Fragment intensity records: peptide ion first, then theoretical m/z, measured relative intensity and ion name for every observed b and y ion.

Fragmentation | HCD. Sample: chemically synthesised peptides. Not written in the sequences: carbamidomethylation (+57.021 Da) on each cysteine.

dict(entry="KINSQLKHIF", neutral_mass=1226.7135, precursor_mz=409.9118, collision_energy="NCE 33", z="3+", mz=[166.086,242.186,279.170,356.229,416.229,475.283,493.775,531.825,544.324,550.317,571.320,657.408,684.404,812.499,872.499,986.542], RelativeIntensity=[100,29,25,8,42,17,17,8,25,12,38,17,17,21,12,8], assignment=["y1","b2","y2","b3","y3","b8(2+)","y8(2+)","b9(2+)","y4","y9(2+)","b5","y5","b6","b7","y7","y8"])

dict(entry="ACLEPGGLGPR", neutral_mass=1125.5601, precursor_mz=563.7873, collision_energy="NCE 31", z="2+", mz=[232.075,327.190,329.193,345.159,474.202,499.299,556.320,653.373,782.416,895.500], RelativeIntensity=[53,8,4,19,5,1,3,100,22,26], assignment=["b2","y7(2+)","y3","b3","b4","y5","y6","y7","y8","y9"])

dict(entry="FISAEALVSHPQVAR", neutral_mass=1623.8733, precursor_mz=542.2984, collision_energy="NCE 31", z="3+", mz=[175.119,246.156,261.160,285.672,345.224,348.192,354.201,397.717,447.251,503.793,539.312,570.336,603.833,619.309,639.352,682.868,690.370,707.395,739.410,794.427,893.495,1006.579,1077.616,1206.659], RelativeIntensity=[7,5,32,2,3,6,5,9,16,17,23,73,20,2,15,100,2,31,6,78,46,19,8,2], assignment=["y1","y2","b2","y5(2+)","y3","b3","y6(2+)","y7(2+)","y8(2+)","y9(2+)","y10(2+)","y5","y11(2+)","b6","y12(2+)","y13(2+)","b13(2+)","y6","y14(2+)","y7","y8","y9","y10","y11"])

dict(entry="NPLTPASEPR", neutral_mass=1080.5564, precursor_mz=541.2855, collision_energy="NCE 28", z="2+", mz=[212.103,272.172,325.187,328.672,379.196,426.235,484.264,488.246,559.283,656.336,757.384,810.399,870.468], RelativeIntensity=[11,14,20,11,3,21,11,3,3,100,38,1,9], assignment=["b2","y2","b3","y6(2+)","y7(2+)","b4","y9(2+)","y4","y5","y6","y7","b8","y8"])

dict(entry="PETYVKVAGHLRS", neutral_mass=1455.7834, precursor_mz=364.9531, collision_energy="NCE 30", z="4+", mz=[106.050,227.103,256.651,262.151,285.161,289.843,320.680,322.866,328.150,361.526,370.214,375.235,377.221,409.226,410.903,434.262,483.796,491.214,512.294,565.327,569.315,590.282,615.851,640.353,739.421,867.516,966.584], RelativeIntensity=[5,37,38,12,32,2,50,4,53,2,38,66,13,2,9,60,19,18,19,12,52,6,5,100,47,10,3], assignment=["y1","b2","y4(2+)","y2","y5(2+)","y8(3+)","y6(2+)","y9(3+)","b3","b10(3+)","y7(2+)","y3","y10(3+)","b7(2+)","y11(3+)","y8(2+)","y9(2+)","b4","y4","y10(2+)","y5","b5","y11(2+)","y6","y7","y8","y9"])

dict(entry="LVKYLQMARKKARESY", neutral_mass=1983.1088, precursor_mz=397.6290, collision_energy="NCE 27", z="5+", mz=[182.081,213.160,269.113,370.212,377.198,413.892,441.246,456.579,494.273,504.318,519.296,548.628,554.257,554.815,591.326,620.335,624.349,625.294,684.364,740.906,822.438], RelativeIntensity=[28,6,2,2,3,9,3,11,24,5,4,100,2,15,60,40,1,6,47,23,11], assignment=["y1","b2","y2","y9(3+)","y6(2+)","y10(3+)","y7(2+)","y11(3+)","y12(3+)","b4","y8(2+)","y13(3+)","y4","y9(2+)","y14(3+)","y10(2+)","y15(3+)","y5","y11(2+)","y12(2+)","y13(2+)"])

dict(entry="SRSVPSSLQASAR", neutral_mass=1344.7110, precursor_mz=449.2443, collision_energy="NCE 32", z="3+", mz=[167.098,175.119,244.140,246.156,264.150,266.646,307.666,331.172,333.188,351.182,404.225,407.725,430.241,458.746,532.284,614.326,645.368,701.358,732.400,814.442,819.432], RelativeIntensity=[1,16,2,6,7,2,1,6,30,4,90,1,45,1,100,13,12,63,7,12,4], assignment=["y3(2+)","y1","b2","y2","b5(2+)","y5(2+)","b6(2+)","b3","y3","b7(2+)","y4","b8(2+)","b4","y9(2+)","y5","b6","y6","b7","y7","b8","y8"])

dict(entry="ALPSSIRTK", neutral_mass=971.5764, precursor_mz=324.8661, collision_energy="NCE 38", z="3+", mz=[147.113,185.128,248.160,259.176,302.692,346.208,394.735,404.262,517.346,604.378,691.410], RelativeIntensity=[6,12,13,1,5,2,1,13,16,41,100], assignment=["y1","b2","y2","y4(2+)","y5(2+)","y6(2+)","y7(2+)","y3","y4","y5","y6"])